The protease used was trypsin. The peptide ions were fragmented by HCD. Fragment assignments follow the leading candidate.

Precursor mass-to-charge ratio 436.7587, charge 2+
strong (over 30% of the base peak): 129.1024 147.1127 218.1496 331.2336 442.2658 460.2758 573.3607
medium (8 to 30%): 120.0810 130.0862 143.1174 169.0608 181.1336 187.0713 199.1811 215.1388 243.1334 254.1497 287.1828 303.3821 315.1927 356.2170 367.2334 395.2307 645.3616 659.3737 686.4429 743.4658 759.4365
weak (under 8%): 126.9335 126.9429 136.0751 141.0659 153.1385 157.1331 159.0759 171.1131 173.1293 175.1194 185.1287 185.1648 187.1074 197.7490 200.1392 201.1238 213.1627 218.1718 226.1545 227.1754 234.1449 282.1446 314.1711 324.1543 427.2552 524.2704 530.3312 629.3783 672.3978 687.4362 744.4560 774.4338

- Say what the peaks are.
  129.1024 y1-18, 130.0862 y1-17, 143.1174 int. GL-28, 147.1127 y1, 157.1331 int. LA-28, 159.0759 a2, 169.0608 b2-18, 171.1131 int. GL, 185.1287 int. LA, 187.0713 b2, 199.1811 int. LL-28, 200.1392 y2-18, 201.1238 y2-17, 215.1388 int. LE-28, 218.1496 y2, 227.1754 int. LL, 243.1334 int. LE, 282.1446 b3-18, 287.1828 y5^2, 314.1711 int. ELA, 331.2336 y3, 356.2170 int. LLE, 395.2307 b4-18, 427.2552 int. LELA, 442.2658 y4-18, 460.2758 y4, 524.2704 b5-18, 573.3607 y5, 686.4429 y6, 743.4658 y7

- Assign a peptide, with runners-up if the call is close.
  EGLLELAK
Certainty: 0.99

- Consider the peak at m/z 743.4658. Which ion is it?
  That peak, m/z 743.4658, is y7: the last 7 residues (GLLELAK), charge 1+.

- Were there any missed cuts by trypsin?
  No site was missed.

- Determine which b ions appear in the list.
  b2.